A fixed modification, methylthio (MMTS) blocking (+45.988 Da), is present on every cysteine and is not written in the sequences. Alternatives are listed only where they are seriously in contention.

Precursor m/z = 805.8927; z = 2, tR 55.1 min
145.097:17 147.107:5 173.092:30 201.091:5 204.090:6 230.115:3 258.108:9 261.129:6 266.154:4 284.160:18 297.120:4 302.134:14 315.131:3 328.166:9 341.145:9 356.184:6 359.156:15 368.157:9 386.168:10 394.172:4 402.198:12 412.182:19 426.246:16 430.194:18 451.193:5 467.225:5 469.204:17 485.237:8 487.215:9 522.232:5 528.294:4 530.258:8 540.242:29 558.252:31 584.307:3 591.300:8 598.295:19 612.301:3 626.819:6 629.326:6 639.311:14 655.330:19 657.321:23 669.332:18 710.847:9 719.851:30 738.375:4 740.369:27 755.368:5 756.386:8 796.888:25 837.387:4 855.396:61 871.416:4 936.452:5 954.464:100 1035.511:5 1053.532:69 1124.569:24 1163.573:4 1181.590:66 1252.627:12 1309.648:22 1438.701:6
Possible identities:
1. TAEGAGAVVDAAGDAAHK, probability 99%
Chemical formula: C66H107N21O26 | Calculated monoisotopic mass: 1609.7696 Da | Explained intensity: 87% | Backbone bonds with an ion: 13 of 17 | Taxon: Heligmosomoides polygyrus | Precursor neutral mass: 1609.771 Da
Annotation: a2+ 145.097, b2+ 173.092, internal-AEG 258.108, b3+ 302.134, internal-EGAG 315.131, b4-H2O+ 341.145, b4+ 359.156, a5+ 402.198, b5-H2O+ 412.182, y4+ 426.246, b5+ 430.194, b6-H2O+ 469.204, b6+ 487.215, a7+ 530.258, b7-H2O+ 540.242, b7+ 558.252, y13++ 591.300, y6+ 598.295, y14++ 626.819, a8+ 629.326, b8-H2O+ 639.311, y15++ 655.330, b8+ 657.321, y7+ 669.332, y16-H2O++ 710.847, y16++ 719.851, b9-H2O+ 738.375, y8+ 740.369, y17++ 755.368, b9+ 756.386, p-H2O++ 796.888, y9-H2O+ 837.387, y9+ 855.396, b10+ 871.416, y10-H2O+ 936.452, y10+ 954.464, y11+ 1053.532, y12+ 1124.569, y13-H2O+ 1163.573, y13+ 1181.590, y14+ 1252.627, y15+ 1309.648, y16+ 1438.701

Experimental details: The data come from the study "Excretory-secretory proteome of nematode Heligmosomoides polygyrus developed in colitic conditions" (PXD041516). The sample was prepared from Heligmosomoides polygyrus bakeri. Recorded for this sample: material: excretory-secretory products; time: L4 stage (6 days post infection). Digestion: trypsin. Instrument | LTQ Orbitrap Elite.